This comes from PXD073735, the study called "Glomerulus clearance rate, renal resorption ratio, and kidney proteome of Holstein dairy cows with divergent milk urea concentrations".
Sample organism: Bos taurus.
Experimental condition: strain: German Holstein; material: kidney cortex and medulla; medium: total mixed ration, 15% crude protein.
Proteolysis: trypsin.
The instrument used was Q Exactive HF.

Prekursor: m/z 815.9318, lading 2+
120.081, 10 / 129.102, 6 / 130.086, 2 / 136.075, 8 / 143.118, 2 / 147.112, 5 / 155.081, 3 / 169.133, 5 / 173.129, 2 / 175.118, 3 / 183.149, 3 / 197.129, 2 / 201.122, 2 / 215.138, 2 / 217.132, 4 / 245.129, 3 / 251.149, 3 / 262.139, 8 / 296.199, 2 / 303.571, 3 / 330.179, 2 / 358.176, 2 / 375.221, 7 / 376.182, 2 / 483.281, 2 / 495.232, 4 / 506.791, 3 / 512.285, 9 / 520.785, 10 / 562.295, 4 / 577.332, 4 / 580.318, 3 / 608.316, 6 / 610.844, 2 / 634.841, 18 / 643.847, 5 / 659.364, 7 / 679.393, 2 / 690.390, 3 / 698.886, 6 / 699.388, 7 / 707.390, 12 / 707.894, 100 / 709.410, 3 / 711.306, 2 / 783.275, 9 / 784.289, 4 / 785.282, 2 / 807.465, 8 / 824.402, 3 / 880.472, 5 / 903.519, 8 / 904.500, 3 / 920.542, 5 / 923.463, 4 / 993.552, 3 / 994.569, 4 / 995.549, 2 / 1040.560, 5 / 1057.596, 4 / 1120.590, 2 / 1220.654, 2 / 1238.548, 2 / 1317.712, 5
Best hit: TDPPYHLVPVHLDK (prob. 99%)
Modifications: none
Calculated monoisotopic mass: 1629.8515 Da
Protein match: Ribonuclease K6 (RNASE6, P08904)
Residues: 139-152
Taxon: Bos taurus
Order taken from the database: T1-D2, P9-V10
Matched peaks:
* 129.102 = y(1)-H2O
* 130.086 = y(1)-NH3
* 136.075 = Imm-Y
* 147.112 = y(1)
* 169.133 = internal-VP-CO
* 197.129 = internal-VP
* 251.149 = internal-HL
* 262.139 = y(2)
* 358.176 = internal-PPY
* 375.221 = y(3)
* 495.232 = internal-PPYH
* 512.285 = y(4)
* 562.295 = internal-PVHLD
* 608.316 = internal-PPYHL
* 610.844 = y(10)++
* 659.364 = y(11)++
* 690.390 = y(6)-H2O
* 698.886 = y(12)-H2O++
* 699.388 = y(12)-NH3++
* 707.894 = y(12)++
* 711.306 = b(6)
* 807.465 = y(7)
* 824.402 = b(7)
* 903.519 = y(8)-NH3
* 920.542 = y(8)
* 923.463 = b(8)
* 1057.596 = y(9)
* 1317.712 = y(11)